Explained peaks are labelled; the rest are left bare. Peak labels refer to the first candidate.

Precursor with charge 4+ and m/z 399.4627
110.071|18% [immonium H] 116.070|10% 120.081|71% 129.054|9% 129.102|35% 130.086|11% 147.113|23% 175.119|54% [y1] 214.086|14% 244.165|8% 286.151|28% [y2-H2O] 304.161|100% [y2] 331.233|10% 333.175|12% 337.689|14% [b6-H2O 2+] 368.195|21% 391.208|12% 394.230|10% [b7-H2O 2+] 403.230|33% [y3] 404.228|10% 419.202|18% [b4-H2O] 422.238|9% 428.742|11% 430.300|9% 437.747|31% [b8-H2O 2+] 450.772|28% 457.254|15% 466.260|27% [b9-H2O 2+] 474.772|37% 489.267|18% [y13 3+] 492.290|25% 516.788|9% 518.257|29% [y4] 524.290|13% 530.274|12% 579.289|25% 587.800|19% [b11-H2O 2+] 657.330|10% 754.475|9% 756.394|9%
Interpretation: EGIHVRLSGQDVER, 90%
Chemical formula: C66H111N23O23; Calculated monoisotopic mass: 1593.8223 Da; Precursor error: -0.4 ppm; Intensity explained: 46%; Precursor neutral mass: 1593.822 Da; Residues whose order the peaks leave open: G2-Q10

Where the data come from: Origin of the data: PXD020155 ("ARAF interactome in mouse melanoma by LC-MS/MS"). Source species: Mus musculus. Enzyme used for proteolysis: trypsin. Mass spectrometer Q Exactive HF-X, fragmentation HCD.